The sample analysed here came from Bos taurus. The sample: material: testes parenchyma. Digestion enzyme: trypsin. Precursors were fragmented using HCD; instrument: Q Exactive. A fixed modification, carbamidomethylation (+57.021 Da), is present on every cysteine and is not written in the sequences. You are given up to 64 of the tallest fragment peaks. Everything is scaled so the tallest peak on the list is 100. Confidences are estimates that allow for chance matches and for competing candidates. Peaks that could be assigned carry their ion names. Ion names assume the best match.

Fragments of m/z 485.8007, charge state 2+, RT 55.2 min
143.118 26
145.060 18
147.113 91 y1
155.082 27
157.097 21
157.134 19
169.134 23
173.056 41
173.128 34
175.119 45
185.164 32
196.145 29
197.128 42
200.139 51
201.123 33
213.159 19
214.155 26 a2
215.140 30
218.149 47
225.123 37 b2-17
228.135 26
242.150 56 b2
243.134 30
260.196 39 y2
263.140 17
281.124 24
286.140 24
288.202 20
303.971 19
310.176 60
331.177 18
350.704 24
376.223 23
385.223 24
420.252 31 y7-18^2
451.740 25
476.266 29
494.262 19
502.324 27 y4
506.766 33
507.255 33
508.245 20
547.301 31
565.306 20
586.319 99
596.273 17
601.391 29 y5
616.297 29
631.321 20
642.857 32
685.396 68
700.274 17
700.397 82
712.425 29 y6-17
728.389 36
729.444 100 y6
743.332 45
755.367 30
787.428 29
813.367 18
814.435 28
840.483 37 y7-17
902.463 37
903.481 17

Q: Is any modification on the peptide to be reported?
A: No, none to report.

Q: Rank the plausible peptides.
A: LQQVLELK
Match confidence: 0.99

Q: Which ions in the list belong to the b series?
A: b2.

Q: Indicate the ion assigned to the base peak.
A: Ion: y6. m/z: 729.444. Corresponds to the last 6 residues (QVLELK), charge 1+.

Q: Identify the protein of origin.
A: Piwi-like protein 2 (PIWIL2, A0AAA9TFZ3), residues 372 to 379.